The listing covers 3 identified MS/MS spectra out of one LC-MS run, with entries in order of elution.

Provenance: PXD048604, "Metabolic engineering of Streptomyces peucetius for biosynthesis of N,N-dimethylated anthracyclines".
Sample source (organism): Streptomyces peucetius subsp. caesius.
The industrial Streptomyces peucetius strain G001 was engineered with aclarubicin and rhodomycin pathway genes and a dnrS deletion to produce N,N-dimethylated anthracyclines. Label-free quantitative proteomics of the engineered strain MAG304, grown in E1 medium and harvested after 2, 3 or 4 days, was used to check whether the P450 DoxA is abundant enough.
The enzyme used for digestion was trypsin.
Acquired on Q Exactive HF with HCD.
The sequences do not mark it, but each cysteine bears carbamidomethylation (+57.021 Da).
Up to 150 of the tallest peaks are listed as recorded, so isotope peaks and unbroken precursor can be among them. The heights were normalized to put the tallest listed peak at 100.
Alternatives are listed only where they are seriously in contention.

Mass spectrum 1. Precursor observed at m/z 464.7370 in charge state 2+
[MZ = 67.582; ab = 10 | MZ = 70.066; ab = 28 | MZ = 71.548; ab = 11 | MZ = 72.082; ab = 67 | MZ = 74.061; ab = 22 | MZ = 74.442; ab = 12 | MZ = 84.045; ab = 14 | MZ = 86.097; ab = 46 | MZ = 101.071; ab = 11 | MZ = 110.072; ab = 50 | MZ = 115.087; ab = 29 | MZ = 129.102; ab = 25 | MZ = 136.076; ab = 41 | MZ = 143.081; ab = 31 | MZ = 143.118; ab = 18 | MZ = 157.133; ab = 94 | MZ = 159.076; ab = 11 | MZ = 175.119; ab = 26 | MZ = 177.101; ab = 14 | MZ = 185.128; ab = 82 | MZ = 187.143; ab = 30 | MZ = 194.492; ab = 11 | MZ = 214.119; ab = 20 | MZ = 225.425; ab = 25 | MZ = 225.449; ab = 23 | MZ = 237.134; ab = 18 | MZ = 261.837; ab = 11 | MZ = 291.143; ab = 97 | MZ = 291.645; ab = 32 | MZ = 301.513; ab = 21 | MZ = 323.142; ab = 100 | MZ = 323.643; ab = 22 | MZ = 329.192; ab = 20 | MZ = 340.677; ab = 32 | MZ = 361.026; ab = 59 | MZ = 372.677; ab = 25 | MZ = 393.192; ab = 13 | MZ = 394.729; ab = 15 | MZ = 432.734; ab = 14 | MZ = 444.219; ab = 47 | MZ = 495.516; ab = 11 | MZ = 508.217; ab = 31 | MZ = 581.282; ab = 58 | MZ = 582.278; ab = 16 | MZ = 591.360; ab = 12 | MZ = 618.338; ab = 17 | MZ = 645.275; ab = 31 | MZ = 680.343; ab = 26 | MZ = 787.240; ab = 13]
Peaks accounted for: y1 +R at 175.119; y3 +AM(+15.99) at 393.192; y4 +D at 508.217; y5 +H at 645.275; y5^2 at 323.142; y6^2 +V at 372.677; b2 +AL at 185.128; y3-64 at 329.192; y4-64 at 444.219; y5-64 at 581.282; y5-64^2 at 291.143; y6-64 at 680.343; y6-64^2 at 340.677; a2 at 157.133; precursor-64^2 at 432.734; immonium V at 72.082; immonium L/I at 86.097; immonium H at 110.072; y5-64^2 iso1 at 291.645; y5^2 iso1 at 323.643
ID: ALVHDAM(+15.99)R
Match confidence: 0.98
Modified residues: oxidation on M7
Protein match: SDR family NAD(P)-dependent oxidoreductase (OGH68_04265, A0ABY6I1P9)
Order taken from the database: A1-L2, A6-M7

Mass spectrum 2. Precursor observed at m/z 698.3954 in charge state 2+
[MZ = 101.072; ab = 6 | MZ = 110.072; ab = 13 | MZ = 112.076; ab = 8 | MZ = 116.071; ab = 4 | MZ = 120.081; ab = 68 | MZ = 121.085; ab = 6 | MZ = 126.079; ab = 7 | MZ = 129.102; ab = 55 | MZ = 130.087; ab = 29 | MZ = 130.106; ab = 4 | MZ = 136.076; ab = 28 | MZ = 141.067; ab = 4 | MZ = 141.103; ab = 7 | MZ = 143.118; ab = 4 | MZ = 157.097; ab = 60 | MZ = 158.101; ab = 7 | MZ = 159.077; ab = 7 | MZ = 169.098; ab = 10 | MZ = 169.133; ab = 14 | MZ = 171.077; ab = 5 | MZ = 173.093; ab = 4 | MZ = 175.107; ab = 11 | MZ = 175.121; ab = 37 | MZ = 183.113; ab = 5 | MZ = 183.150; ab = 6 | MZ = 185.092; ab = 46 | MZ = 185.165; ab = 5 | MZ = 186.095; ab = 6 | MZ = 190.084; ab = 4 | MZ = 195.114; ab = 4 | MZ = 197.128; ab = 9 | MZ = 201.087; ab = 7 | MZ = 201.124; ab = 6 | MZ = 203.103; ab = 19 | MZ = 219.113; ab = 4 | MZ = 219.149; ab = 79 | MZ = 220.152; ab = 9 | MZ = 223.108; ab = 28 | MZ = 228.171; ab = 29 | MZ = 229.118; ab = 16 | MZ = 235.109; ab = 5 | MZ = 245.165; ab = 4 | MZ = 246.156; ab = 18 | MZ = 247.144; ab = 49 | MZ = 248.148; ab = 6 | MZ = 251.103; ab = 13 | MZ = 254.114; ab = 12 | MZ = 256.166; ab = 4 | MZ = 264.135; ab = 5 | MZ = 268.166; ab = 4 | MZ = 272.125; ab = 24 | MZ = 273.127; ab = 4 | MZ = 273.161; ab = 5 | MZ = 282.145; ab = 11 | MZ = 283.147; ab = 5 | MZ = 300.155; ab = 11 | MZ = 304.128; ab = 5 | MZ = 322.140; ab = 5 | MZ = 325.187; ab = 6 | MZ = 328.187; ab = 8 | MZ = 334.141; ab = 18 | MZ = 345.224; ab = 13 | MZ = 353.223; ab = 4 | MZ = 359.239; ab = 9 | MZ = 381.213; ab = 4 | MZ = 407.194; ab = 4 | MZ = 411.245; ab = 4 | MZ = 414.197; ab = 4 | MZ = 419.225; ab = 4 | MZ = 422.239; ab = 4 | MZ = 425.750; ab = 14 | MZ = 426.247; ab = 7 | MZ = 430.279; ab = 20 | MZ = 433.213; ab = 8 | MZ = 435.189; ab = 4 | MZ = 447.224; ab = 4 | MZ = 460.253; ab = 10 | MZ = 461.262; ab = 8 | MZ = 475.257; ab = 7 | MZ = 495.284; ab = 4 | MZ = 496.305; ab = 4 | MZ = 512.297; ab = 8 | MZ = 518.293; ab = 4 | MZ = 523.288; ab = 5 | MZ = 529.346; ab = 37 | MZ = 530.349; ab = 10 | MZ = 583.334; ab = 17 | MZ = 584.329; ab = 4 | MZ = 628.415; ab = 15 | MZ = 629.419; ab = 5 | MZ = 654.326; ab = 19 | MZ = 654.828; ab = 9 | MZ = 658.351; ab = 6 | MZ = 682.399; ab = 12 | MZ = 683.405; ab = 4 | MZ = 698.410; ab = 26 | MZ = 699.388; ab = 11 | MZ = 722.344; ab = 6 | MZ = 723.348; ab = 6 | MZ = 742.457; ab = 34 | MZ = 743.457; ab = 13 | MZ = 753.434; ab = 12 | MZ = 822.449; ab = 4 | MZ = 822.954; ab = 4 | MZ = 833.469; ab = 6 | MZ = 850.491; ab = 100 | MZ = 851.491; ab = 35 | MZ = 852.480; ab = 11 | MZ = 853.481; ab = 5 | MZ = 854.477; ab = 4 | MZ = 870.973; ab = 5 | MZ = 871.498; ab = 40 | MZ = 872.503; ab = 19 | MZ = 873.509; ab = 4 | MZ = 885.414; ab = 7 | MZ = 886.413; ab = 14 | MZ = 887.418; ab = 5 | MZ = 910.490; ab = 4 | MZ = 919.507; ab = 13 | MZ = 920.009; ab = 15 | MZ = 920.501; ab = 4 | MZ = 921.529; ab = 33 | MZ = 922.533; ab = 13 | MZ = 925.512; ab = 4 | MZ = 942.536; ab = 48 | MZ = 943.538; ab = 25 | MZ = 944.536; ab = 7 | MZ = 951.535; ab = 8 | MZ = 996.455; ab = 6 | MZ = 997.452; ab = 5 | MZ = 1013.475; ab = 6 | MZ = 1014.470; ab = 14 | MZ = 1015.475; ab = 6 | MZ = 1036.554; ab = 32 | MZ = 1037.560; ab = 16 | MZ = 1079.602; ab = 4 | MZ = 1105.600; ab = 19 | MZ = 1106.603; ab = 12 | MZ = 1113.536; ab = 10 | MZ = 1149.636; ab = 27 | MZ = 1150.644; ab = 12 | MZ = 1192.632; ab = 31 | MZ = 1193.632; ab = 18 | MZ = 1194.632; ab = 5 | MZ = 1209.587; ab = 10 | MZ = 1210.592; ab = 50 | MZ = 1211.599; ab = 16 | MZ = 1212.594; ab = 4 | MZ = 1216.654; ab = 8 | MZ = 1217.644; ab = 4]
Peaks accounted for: y1 +R at 175.121; y3 +HV at 411.245; y4 +T at 512.297; y5 +A at 583.334; y6 +V at 682.399; y7 +A at 753.434; y8 +P at 850.491; y8^2 at 425.750; y9 +A at 921.529; y9^2 at 461.262; y10 +D at 1036.554; y11 +L at 1149.636; b2 +FV at 247.144; b4 +LD at 475.257; y8-17 at 833.469; a2 at 219.149; int(PAV) at 268.166; int(LDA) at 300.155; int(VLD) at 328.187; immonium H at 110.072; immonium F at 120.081; immonium F iso1 at 121.085; a2 iso1 at 220.152; b2 iso1 at 248.148; y6 iso1 at 683.405; y8 iso1 at 851.491; y9 iso1 at 922.533; y10 iso1 at 1037.560; y11 iso1 at 1150.644
ID: FVLDAPAVATHVR
Match confidence: 0.99
Modified residues: none
Order taken from the database: F1-V2, H11-V12
Likely co-fragmented peptide: TTSYAENVVALAR, charge 2, m/z 697.87; its peaks: b2 at 203.103; y2 at 246.156; y3 at 359.239; y4 at 430.279; y5 at 529.346; y6 at 628.415; y7 at 742.457; y8 at 871.498; y9 at 942.536; y10 at 1105.600; y11 at 1192.632

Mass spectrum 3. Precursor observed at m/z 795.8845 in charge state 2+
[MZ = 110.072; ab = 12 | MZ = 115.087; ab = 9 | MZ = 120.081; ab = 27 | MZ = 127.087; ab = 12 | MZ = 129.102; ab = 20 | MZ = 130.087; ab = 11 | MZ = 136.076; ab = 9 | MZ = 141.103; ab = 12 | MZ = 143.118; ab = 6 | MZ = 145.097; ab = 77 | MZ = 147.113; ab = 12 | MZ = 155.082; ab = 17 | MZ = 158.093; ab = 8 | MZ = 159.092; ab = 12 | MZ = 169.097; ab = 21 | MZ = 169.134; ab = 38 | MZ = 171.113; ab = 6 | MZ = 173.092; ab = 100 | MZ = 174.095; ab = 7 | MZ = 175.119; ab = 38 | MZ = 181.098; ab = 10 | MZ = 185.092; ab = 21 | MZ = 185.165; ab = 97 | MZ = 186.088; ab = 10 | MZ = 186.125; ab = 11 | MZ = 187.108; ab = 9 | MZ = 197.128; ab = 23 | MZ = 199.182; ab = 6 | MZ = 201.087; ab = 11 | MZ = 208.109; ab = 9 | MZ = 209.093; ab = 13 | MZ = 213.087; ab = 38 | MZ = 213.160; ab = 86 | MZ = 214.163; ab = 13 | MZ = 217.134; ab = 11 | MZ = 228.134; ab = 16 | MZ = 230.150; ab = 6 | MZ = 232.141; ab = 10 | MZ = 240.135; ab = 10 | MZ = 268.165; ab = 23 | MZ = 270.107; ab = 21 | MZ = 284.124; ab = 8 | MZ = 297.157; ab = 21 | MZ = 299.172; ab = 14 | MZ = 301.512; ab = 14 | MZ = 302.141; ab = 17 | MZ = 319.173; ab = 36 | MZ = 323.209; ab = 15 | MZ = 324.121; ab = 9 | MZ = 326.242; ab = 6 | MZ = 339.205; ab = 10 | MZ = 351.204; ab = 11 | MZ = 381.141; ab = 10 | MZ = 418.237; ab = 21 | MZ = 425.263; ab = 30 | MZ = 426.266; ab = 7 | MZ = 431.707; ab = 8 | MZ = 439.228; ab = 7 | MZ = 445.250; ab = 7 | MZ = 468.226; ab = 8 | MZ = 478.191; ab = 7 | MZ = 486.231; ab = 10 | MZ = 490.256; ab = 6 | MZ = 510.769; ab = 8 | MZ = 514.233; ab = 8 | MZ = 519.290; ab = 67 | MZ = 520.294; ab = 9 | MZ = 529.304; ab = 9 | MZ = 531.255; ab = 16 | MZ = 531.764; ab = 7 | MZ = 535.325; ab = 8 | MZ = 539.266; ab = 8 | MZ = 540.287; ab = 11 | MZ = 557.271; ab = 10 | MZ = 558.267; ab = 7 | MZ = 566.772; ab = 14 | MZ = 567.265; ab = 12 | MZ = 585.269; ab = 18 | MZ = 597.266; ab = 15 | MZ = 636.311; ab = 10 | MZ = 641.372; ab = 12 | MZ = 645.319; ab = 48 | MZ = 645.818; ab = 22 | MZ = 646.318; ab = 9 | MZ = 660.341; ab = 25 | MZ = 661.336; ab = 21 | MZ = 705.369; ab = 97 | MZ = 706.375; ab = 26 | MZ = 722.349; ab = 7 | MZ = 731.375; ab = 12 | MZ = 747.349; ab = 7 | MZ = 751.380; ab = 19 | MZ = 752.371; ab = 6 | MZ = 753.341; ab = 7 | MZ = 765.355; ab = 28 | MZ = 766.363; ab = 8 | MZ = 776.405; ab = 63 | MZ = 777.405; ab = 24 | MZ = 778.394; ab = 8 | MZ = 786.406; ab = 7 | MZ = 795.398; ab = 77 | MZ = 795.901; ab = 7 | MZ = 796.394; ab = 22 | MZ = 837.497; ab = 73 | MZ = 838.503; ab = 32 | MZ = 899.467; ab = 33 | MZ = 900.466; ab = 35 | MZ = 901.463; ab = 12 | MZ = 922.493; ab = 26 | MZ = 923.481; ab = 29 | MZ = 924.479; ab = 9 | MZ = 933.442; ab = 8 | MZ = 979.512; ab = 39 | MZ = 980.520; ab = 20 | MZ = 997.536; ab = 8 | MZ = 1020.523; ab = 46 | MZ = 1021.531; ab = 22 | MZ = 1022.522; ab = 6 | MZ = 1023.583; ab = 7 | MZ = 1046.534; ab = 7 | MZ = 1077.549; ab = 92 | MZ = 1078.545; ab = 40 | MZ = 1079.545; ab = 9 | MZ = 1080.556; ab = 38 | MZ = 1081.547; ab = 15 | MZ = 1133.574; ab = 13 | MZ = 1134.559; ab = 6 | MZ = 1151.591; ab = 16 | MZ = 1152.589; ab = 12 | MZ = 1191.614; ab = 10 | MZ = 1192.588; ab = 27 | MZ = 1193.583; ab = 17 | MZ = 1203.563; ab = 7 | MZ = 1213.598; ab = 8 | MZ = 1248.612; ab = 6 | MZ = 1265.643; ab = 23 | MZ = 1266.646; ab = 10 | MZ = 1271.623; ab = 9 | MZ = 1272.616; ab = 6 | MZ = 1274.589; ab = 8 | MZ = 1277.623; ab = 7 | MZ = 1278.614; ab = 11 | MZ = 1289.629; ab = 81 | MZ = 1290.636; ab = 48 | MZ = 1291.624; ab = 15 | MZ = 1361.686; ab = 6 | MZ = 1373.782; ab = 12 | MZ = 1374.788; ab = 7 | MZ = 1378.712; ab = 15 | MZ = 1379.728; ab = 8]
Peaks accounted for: y1 +R at 175.119; y2 +G at 232.141; y3 +S at 319.173; y4 +V at 418.237; y5 +T at 519.290; y6 +W at 705.369; y7 +A at 776.405; y8 +F at 923.481; y9 +P at 1020.523; y9^2 at 510.769; y10 +G at 1077.549; y12 +PD at 1289.629; y12^2 at 645.319; b2 +TA at 173.092; y1-17 at 158.093; y12-18 at 1271.623; y12-18^2 at 636.311; b2-18 at 155.082; b3-18 at 284.124; a2 at 145.097; int(VS-18) at 169.097; int(PD-28) at 185.092; int(VS) at 187.108; int(AE) at 201.087; int(PD) at 213.087; int(PDG) at 270.107; int(PDGPF) at 514.233; int(PDGPFA) at 585.269; immonium F at 120.081; immonium W at 159.092; b2 iso1 at 174.095; y5 iso1 at 520.294; y12^2 iso1 at 645.818; y12^2 iso2 at 646.318; y6 iso1 at 706.375; y7 iso1 at 777.405; y8 iso1 at 924.479; y9 iso1 at 1021.531; y10 iso1 at 1078.545; y10 iso2 at 1079.545; y12-18 iso1 at 1272.616; y12 iso1 at 1290.636
ID: TAEPDGPFAWTVSGR
Match confidence: 0.99
Modified residues: none
Order taken from the database: T1-A2, P4-D5
Likely co-fragmented peptide: VLVSGSFPAAPTWEK, charge 2, m/z 794.92; its peaks: y1 at 147.113; b2 at 213.160; y5 at 660.341; y6 at 731.375; y8 at 899.467; y9 at 1046.534; y12 at 1277.623